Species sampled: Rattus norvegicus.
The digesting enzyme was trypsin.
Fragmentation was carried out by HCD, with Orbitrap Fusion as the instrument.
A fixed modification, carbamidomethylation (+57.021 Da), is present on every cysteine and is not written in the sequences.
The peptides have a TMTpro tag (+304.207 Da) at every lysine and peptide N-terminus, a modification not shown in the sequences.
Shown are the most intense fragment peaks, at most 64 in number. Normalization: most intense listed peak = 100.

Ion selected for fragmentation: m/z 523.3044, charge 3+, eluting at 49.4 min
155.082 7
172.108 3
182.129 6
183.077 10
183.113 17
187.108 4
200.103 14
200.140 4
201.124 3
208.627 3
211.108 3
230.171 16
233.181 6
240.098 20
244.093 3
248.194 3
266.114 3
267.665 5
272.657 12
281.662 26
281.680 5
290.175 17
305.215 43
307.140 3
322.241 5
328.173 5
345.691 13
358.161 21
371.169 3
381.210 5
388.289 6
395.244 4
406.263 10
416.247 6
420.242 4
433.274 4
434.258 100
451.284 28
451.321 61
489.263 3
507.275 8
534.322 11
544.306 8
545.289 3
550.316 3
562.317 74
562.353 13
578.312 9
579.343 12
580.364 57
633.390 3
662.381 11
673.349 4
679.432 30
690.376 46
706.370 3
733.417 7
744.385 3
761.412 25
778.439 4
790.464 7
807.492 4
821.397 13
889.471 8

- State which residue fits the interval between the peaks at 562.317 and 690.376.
  The gap is 128.059, which matches glutamine (Q), residue mass 128.059.

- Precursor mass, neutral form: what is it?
  Subtract 1.00728 from the m/z and multiply the result by 3: 1566.891 Da.

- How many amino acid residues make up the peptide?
  The peptide has 8 residues.

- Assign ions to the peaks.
  451.321 = y1 +K, 580.364 = y2 +E, 679.432 = y3 +V, 807.492 = y4 +Q, 434.258 = b1 +E, 562.317 = b2 +Q, 690.376 = b3 +Q, 761.412 = b4 +A, 889.471 = b5 +Q, 562.353 = y2-H2O, 281.680 = y2-H2O++, 790.464 = y4-NH3, 395.244 = y4-H2O++, 544.306 = b2-H2O, 545.289 = b2-NH3, 673.349 = b3-NH3, 744.385 = b4-NH3, 406.263 = a1, 534.322 = a2, 662.381 = a3, 733.417 = a4, 172.108 = int. QA-CO, 200.103 = int. QA, 305.215 = cleaved tag

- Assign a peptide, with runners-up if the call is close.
  EQQAQVEK - 99%

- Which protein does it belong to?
  Splicing factor 3b, subunit 2 (Predicted), isoform CRA_a (Sf3b2, A6HZ38), residues 833 to 840 (not unique: other genes encoding it, 1).

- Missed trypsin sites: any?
  Zero missed sites.

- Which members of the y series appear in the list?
  y1, y2, y3 and y4.